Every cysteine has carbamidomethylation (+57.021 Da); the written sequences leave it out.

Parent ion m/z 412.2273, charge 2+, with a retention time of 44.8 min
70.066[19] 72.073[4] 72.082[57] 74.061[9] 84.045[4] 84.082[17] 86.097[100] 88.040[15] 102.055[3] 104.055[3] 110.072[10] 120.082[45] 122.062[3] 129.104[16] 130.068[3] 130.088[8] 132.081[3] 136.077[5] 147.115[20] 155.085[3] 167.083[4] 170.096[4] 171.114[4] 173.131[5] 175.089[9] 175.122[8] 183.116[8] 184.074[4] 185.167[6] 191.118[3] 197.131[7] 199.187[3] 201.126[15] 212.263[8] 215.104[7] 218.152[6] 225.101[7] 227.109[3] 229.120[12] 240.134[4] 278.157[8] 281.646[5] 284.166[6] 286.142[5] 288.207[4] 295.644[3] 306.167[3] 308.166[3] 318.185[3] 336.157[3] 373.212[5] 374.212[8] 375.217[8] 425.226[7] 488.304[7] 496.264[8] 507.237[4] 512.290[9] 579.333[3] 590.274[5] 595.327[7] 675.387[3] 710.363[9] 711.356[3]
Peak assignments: 147.115: y1 +K | 278.157: y2 +M | 425.226: y3 +F | 496.264: y4 +A | 595.327: y5 +V | 710.363: y6 +D | 229.120: b2 +LD | 129.104: y1-H2O | 130.088: y1-NH3 | 201.126: a2 | 171.114: internal VA | 215.104: internal DV | 286.142: internal DVA | 318.185: internal VAF | 72.082: V immonium | 84.082: K-NH3 immonium | 86.097: L/I immonium | 88.040: D immonium | 104.055: M immonium | 120.082: F immonium
Sequence: LDVAFMK
Probability: 99%
Modified residues: none
Formula: C38H62N8O10S
Calculated mass: 822.4310 Da
Matched intensity: 61%
Bond coverage: 6 of 6
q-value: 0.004
Protein match: Septin-2 (SEPTIN2, Q15019)
Location: 163-169
Residues whose order the peaks leave open: none

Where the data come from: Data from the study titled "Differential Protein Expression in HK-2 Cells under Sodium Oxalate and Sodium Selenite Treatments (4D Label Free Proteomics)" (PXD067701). Taxonomy: Homo sapiens. Conditions of this sample: strain: HK-2; material: cells. Digest: trypsin. For these measurements the instrument was Q Exactive and fragmentation was done by HCD.